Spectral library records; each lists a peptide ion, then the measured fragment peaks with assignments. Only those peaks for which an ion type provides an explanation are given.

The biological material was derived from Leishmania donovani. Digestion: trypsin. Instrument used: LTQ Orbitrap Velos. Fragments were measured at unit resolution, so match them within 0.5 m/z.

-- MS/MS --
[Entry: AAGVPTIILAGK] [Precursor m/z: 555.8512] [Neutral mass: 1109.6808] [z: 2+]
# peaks
* 200.0 7 = b3
* 271.1 24 = a4
* 299.1 26 = b4
* 501.3 2 = y5
* 812.5 100 = y8
* 813.6 11 = y8 isotope
* 907.6 2 = b10
* 968.6 5 = y10
Reliability: 99%

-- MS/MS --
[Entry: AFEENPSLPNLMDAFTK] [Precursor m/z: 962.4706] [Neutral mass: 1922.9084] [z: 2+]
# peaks
* 477.2 2 = b4
* 574.2 2 = b5-NH3
* 581.2 5 = y5
* 591.3 3 = b5
* 712.3 2 = y6
* 853.5 9 = y15++
* 870.4 6 = b8-H2O
* 871.3 16 = b8-NH3
* 888.5 29 = b8
* 1036.5 100 = y9
* 1149.5 8 = y10
* 1218.6 2 = y11-H2O
* 1236.7 8 = y11
* 1333.7 49 = y12
* 1447.7 6 = y13
* 1576.7 6 = y14
Reliability: 99%

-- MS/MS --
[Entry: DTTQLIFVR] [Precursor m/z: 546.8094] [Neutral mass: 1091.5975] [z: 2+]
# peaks
* 175.1 15 = y1
* 189.0 5 = a2
* 217.0 5 = b2
* 274.1 16 = y2
* 300.1 12 = b3-H2O
* 318.1 6 = b3
* 421.3 100 = y3
* 428.3 5 = b4-H2O
* 429.8 11 = y7-H2O++
* 446.3 11 = b4
* 534.4 6 = y4
* 559.4 25 = b5
* 647.4 43 = y5
* 654.4 10 = b6-H2O
* 672.3 52 = b6
* 775.6 15 = y6
* 801.5 5 = b7-H2O
* 819.4 12 = b7
* 876.6 10 = y7
* 918.5 12 = b8
* 919.6 6 = b8 isotope
Reliability: 99%

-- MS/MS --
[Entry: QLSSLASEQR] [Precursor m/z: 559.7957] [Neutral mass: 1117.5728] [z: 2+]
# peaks
* 175.0 12 = y1
* 224.1 24 = b2-H2O
* 242.0 17 = b2
* 303.1 18 = y2
* 312.2 16 = b3-NH3
* 329.1 16 = b3
* 399.2 11 = b4-NH3
* 432.2 16 = y3
* 512.2 32 = b5-NH3
* 519.1 76 = y4
* 590.2 100 = y5
* 790.6 20 = y7
* 798.3 13 = b8-H2O
* 816.5 15 = b8
* 877.4 88 = y8
Reliability: 99%